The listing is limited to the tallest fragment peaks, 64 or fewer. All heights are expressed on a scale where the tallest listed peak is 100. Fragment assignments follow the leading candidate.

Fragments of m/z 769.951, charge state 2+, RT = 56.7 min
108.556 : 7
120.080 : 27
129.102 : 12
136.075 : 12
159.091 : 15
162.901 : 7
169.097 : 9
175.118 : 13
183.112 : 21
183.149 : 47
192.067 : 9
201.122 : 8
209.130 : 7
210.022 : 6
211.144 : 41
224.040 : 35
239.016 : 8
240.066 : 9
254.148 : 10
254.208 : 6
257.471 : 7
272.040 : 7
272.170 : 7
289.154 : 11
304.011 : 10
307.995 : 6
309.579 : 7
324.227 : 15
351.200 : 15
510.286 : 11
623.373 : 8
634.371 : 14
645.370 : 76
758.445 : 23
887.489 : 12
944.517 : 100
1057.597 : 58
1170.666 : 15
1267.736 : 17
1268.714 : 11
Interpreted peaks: 175.118 [y1 +R], 272.170 [y2 +P], 645.370 [y5 +PYL], 758.445 [y6 +I], 887.489 [y7 +E], 944.517 [y8 +G], 1057.597 [y9 +L], 1170.666 [y10 +L], 634.371 [y11++ +P], 201.122 [b2 +IS], 1267.736 [b12], 183.112 [b2-H2O], 254.148 [b3-H2O], 351.200 [b4-H2O], 169.097 [int. AP], 183.149 [int. PL-CO], 211.144 [int. PL], 324.227 [int. PLL], 510.286 [int. PLLGE], 623.373 [int. PLLGEI], 136.075 [immonium Y]
Putative peptide: ISAPLLGEIPYLPR
Estimated confidence: 0.99
Also possible: -
Modified residues: none | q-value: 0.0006

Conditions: The peptides come from proteins digested with trypsin. Instrument for these spectra: Q Exactive HF.